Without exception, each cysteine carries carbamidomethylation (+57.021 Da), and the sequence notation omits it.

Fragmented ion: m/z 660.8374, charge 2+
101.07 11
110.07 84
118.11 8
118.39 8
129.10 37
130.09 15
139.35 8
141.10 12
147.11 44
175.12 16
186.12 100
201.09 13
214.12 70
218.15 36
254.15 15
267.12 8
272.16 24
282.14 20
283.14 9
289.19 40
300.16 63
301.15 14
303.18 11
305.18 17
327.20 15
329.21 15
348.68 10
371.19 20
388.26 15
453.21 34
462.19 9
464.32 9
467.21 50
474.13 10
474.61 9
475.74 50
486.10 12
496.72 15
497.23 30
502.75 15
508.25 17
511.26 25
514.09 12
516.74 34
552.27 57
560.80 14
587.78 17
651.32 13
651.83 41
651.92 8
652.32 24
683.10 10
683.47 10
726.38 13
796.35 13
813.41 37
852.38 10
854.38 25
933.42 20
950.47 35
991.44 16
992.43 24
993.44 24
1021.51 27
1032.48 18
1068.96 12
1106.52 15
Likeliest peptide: [Acetyl]-GTVAHSNSHVAAK [0.99]
Modified residues: acetylation on the N-terminus; Intensity explained: 59%; Measured neutral mass: 1319.660 Da
Peaks accounted for: 147.11 [y1], 218.15 [y2], 289.19 [y3], 388.26 [y4], 726.38 [y7], 813.41 [y8], 950.47 [y9], 475.74 [y9^2], 1021.51 [y10], 511.26 [y10^2], 560.80 [y11^2], 201.09 [b2], 300.16 [b3], 371.19 [b4], 508.25 [b5], 796.35 [b8], 933.42 [b9], 467.21 [b9^2], 1032.48 [b10], 516.74 [b10^2], 552.27 [b11^2], 587.78 [b12^2], 129.10 [y1-H2O], 130.09 [y1-NH3], 502.75 [y10-NH3^2], 282.14 [b3-H2O], 272.16 [a3], 651.83 [prec-H2O^2], 652.32 [prec-NH3^2], 110.07 [imm. H]

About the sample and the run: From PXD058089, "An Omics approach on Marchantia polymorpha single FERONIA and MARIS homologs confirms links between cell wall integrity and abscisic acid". The sample originates from Marchantia polymorpha. Recorded for this sample: run type: fraction series; material: thallus with rhizoids; pooled conditions: Tak-1, Tak-2, Mpfer-1, Mpmri-1; extract: strong cation exchange fractionation; fraction: SCX fraction 7. The digestion used trypsin. MS instrument: Q Exactive Plus | fragmentation: HCD.